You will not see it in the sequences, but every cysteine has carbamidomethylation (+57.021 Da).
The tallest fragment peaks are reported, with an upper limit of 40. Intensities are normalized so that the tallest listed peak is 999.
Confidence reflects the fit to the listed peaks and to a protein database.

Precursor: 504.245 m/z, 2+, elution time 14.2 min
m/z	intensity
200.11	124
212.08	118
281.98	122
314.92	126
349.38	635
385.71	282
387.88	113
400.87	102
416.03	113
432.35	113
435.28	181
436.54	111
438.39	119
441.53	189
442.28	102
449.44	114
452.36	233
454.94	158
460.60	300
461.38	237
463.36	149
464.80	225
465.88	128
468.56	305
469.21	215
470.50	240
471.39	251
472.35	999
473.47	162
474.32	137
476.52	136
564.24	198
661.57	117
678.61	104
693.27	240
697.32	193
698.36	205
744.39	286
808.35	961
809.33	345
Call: AKDEEM[Oxidation]IR
ID confidence: high
Modified residues: oxidation on M6 | Matched intensity: 26% | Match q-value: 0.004 | Protein: Pyruvate dehydrogenase E1 component subunit alpha (pdhA, Q601D7) | Location: 14-21 | Taxon: Mesomycoplasma hyopneumoniae | Cleavage: one end was not made by the enzyme
Fragment matches: y6 (808.35), y6 M+1 (809.33), y7^2 (468.56), y5 (693.27), y4 (564.24), y3 (435.28), b2 (200.11)

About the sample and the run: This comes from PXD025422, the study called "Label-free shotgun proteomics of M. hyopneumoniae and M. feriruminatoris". Species listed for the study: Mesomycoplasma hyopneumoniae 232 and Mycoplasma feriruminatoris. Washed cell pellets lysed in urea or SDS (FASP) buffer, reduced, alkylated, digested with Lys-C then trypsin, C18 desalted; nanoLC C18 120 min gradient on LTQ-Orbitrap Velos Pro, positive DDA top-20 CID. Recorded for this sample: strain: 232; material: cells; medium: Hayflick medium without glucose with 0.5% sodium pyruvate; time: 48 h growth. Proteolytic enzyme: trypsin. Note that the data were acquired on LTQ Orbitrap Velos with CID fragmentation. Low-resolution MS/MS; allow 0.5 m/z on fragment masses.